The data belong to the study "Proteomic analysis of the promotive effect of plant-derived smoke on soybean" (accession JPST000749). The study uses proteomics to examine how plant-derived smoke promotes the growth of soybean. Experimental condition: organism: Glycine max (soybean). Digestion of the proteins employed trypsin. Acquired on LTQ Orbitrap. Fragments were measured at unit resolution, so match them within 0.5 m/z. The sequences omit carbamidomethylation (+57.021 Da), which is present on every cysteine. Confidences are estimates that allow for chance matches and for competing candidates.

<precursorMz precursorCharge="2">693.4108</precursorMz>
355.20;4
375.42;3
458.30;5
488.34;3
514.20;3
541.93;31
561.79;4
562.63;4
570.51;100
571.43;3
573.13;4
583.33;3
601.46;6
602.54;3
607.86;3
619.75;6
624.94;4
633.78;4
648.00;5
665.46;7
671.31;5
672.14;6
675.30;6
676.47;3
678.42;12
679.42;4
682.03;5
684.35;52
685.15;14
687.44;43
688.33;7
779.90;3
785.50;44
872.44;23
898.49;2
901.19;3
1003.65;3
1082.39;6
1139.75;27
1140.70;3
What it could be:
1. FVGPISPTVLSLR	0.99
Modified residues: none; Elemental formula: C65H108N16O17; Share of listed intensity explained: 64%; Bond coverage: 5 of 12; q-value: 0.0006; Neutral mass: 1384.807 Da; Stretches of unproven order: F1-V2, P4-I5, P7-V9, L10-R13
Fragment annotation: y4 at 488.34, b5 at 514.20, y10++ at 541.93, y11++ at 570.51, b6-H2O at 583.33, b6 at 601.46, b6 isotope at 602.54, y6-NH3 at 671.31, precursor-H2O++ at 684.35, y7 at 785.50, y8 at 872.44, b9 at 898.49, y11 at 1139.75, y11 isotope at 1140.70